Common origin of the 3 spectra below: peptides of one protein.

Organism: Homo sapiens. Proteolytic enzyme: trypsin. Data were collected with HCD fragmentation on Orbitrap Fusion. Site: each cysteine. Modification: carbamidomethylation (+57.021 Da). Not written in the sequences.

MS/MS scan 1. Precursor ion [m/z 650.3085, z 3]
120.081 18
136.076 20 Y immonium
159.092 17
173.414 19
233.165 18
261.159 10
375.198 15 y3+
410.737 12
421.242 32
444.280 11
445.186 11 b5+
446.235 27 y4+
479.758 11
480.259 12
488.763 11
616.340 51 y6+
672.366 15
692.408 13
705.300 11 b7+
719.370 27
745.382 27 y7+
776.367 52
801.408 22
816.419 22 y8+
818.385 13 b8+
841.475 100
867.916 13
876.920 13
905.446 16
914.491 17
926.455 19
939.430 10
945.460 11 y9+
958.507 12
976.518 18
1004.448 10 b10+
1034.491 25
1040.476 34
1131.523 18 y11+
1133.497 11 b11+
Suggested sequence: MAGANPYLGEEAEGLAAER - 0.99
Further peaks fit a co-eluting peptide: KGFSEGLWEIENNPTVK (3+, m/z 650.00): 444.280 (y4+), 672.366 (y6+), 719.370 (b7+), 801.408 (y7+), 905.446 (b8+), 914.491 (y8+), 1034.491 (b9+)

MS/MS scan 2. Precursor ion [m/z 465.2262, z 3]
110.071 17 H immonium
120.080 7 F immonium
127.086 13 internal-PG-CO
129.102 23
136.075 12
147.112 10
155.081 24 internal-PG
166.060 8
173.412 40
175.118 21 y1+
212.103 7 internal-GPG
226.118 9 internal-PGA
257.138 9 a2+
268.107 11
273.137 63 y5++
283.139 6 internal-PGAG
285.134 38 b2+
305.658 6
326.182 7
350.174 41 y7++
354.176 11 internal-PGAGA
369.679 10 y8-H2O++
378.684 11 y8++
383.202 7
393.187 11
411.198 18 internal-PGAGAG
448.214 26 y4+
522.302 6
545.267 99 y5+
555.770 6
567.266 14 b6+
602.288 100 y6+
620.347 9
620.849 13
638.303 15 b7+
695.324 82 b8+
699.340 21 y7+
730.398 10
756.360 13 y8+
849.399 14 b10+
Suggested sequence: FHPGAGAGPGPGTDR - 0.99

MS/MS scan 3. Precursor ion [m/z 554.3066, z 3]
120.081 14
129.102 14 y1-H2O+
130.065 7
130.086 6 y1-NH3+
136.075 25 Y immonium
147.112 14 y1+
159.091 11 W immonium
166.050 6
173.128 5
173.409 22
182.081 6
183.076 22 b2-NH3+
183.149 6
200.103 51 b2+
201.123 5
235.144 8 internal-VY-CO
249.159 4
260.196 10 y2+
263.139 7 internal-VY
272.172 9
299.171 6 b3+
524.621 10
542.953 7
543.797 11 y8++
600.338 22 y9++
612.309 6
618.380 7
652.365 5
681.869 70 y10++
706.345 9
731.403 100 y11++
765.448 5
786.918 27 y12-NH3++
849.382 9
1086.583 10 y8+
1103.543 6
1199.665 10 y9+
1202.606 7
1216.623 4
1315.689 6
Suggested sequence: AQVYLCNRPLWLK - 0.99

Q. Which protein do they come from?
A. T-box brain protein 1 (TBR1, Q16650).

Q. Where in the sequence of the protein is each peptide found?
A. AQVYLCNRPLWLK (204-216), FHPGAGAGPGPGTDR (445-459), MAGANPYLGEEAEGLAAER (575-593).

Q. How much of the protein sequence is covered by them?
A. 7% of the sequence (47 out of 682 residues).